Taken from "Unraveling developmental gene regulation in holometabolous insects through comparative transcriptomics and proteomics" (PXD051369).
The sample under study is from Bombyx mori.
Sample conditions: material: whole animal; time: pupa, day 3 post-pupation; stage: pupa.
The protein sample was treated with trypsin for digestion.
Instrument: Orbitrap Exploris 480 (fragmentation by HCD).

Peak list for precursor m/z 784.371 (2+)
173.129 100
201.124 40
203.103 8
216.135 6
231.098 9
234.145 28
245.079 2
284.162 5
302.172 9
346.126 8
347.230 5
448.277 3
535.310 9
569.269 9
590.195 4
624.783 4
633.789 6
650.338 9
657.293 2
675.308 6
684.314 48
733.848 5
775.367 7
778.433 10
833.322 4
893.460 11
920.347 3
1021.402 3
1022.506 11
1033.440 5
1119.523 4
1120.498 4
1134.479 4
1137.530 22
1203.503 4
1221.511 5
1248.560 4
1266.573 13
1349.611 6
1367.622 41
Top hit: TVTEDEDKDSTLSK [0.99]
Modifications: none; Formula: C63H106N16O30; Calculated mass: 1566.7261 Da; Intensity explained: 96%; Bonds covered: 12 of 13; Species: Bombyx mori; Order taken from the database: S13-K14
Matched peaks:
- a2, 173.129
- b2, 201.124
- TE-CO internal, 203.103
- y2-H2O, 216.135
- TE internal, 231.098
- y2, 234.145
- ED internal, 245.079
- b3-H2O, 284.162
- b3, 302.172
- TED internal, 346.126
- y3, 347.230
- y4, 448.277
- y5, 535.310
- y10^2, 569.269
- y11-H2O^2, 624.783
- y11^2, 633.789
- y6, 650.338
- y12-H2O^2, 675.308
- y12^2, 684.314
- y13^2, 733.848
- precursor-H2O^2, 775.367
- y7, 778.433
- y8, 893.460
- y9, 1022.506
- b9, 1033.440
- y10-H2O, 1119.523
- y10-NH3, 1120.498
- y10, 1137.530
- b11-H2O, 1203.503
- b11, 1221.511
- y11-H2O, 1248.560
- y11, 1266.573
- y12-H2O, 1349.611
- y12, 1367.622